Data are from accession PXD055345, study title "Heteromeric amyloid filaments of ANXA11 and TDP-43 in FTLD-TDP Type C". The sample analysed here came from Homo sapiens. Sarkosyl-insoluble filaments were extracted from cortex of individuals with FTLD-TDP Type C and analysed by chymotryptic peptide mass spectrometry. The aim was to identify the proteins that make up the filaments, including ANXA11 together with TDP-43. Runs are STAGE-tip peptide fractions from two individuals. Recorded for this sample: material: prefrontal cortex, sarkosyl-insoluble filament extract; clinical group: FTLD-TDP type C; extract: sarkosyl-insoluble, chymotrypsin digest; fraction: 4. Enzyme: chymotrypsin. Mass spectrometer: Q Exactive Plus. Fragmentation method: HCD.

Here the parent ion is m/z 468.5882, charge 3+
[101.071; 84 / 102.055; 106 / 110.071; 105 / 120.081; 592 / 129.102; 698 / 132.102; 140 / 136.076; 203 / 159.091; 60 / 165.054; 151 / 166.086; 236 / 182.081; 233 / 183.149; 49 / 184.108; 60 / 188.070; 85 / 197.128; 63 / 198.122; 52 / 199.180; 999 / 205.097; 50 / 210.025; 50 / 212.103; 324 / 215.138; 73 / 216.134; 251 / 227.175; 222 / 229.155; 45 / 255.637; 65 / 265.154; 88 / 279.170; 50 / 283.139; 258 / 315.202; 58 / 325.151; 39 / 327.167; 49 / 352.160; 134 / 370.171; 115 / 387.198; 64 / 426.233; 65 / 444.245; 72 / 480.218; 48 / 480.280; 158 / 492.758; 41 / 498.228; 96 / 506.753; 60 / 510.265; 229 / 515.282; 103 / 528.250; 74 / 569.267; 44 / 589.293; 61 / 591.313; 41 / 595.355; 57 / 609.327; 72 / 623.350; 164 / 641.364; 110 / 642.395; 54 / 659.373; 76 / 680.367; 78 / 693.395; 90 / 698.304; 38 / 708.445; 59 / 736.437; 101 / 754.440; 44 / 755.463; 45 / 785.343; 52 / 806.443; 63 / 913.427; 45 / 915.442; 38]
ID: LIPNASQAESKVF, probability 98%
Calculated monoisotopic mass: 1402.7456 Da | Precursor error: -2.0 ppm | Share of listed intensity explained: 41% | Bonds covered: 6 of 12 | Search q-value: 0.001 | Source protein: 14-3-3 protein zeta/delta (YWHAZ, P63104) | Position in protein: 105-117 | Observed mass: 1402.743 Da
Matched peaks: {"101.071": "immonium Q", "102.055": "immonium E", "120.081": "immonium F", "166.086": "y1", "197.128": "y3²⁺", "199.180": "a2", "227.175": "b2", "265.154": "y2", "283.139": "int(PNA)", "315.202": "int(SKV)", "370.171": "int(PNAS)", "444.245": "int(ESKV)", "480.280": "y4", "498.228": "int(PNASQ)", "569.267": "int(PNASQA)", "589.293": "y11²⁺", "591.313": "y5-H2O", "609.327": "y5"}